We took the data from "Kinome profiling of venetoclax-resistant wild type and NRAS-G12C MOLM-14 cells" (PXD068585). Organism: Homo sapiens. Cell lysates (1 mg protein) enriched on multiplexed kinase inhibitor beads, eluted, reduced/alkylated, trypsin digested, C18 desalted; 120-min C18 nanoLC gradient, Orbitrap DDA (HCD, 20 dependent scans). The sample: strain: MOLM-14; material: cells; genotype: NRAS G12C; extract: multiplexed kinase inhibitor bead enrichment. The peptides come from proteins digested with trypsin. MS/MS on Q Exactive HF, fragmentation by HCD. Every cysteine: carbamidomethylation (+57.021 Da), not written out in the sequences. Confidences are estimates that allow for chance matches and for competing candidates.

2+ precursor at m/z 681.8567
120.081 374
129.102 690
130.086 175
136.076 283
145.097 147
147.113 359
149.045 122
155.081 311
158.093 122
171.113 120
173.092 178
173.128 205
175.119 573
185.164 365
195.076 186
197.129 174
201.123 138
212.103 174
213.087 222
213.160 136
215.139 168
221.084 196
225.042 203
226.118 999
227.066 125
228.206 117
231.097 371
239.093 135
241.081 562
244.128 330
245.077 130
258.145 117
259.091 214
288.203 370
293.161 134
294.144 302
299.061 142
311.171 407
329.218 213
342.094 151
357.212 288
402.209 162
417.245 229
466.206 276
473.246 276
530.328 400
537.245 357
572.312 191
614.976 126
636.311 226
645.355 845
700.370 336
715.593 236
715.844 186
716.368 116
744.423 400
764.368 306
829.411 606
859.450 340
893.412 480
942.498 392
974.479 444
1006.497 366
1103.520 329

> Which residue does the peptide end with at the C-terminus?
It is arginine (R).

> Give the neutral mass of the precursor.
1361.699 Da, i.e. (m/z − 1.00728) × 2.

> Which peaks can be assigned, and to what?
175.119 -> y1 +R, 466.206 -> y4 +GSM[Oxidation], 537.245 -> y5 +A, 636.311 -> y6 +V, 764.368 -> y7 +Q, 893.412 -> y8 +E, 1006.497 -> y9 +L, 173.092 -> b2 +AT, 244.128 -> b3 +A, 357.212 -> b4 +L, 158.093 -> y1-NH3, 402.209 -> y4-CH4SO, 473.246 -> y5-CH4SO, 572.312 -> y6-CH4SO, 700.370 -> y7-CH4SO, 829.411 -> y8-CH4SO, 942.498 -> y9-CH4SO, 155.081 -> b2-H2O, 226.118 -> b3-H2O, 145.097 -> a2, 329.218 -> a4

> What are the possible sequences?
ATALLEQVAGSM[Oxidation]R (near certain, 99%)
Probably mixed in: EEEDDVDLELR/2 at m/z 681.31, with 259.091 -> b2, 288.203 -> y2, 417.245 -> y3, 530.328 -> y4, 645.355 -> y5, 744.423 -> y6, 859.450 -> y7, 974.479 -> y8, 1103.520 -> y9